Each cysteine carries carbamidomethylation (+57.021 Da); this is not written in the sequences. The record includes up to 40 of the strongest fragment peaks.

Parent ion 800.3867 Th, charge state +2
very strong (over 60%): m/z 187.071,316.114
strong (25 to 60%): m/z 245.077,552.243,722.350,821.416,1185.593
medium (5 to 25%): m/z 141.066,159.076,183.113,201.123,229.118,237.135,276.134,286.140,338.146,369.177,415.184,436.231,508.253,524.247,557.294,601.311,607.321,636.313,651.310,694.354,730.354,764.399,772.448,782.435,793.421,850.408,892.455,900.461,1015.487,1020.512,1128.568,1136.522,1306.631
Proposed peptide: ADEVGLDVAEHVAQF
Reliability: 0.99
Monoisotopic mass: 1598.7577 Da; Error: +0.7 ppm; Bonds covered: 10 of 14; Organism: Caenorhabditis elegans; Neutral mass: 1598.759 Da; Residues whose order the peaks leave open: A1-D2, V8-A9, V12-A13, Q14-F15
Labelled peaks:
ion	m/z
b3	316.114
b2	187.071
y11	1185.593
internal-DE	245.077
y5	601.311
internal-AEH	338.146
internal-HV	237.135
y2-H2O	276.134
a2	159.076
y9	1015.487
internal-EVG	286.140
internal-HVAQ	436.231
internal-EV-CO	201.123
y9(2+)	508.253
b4	415.184
b13	1306.631
internal-EV	229.118
b11	1136.522
y10	1128.568
y6	730.354
y8	900.461

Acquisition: organism=Caenorhabditis elegans. Recorded for this sample: strain: syp-4::ha(ie29); gfp::cosa-1(meIs8); genotype: HA-tagged SYP-4, GFP-tagged COSA-1; material: meiotic nuclei from germline; time: young adult (48 hours after L1); medium: peptone-enriched nematode growth medium with E. coli OP50; treatment: bait: anti-HA antibody (SYP-4::HA); extract: anti-HA immunoprecipitation, in-gel digestion. The protein sample was treated with chymotrypsin for digestion.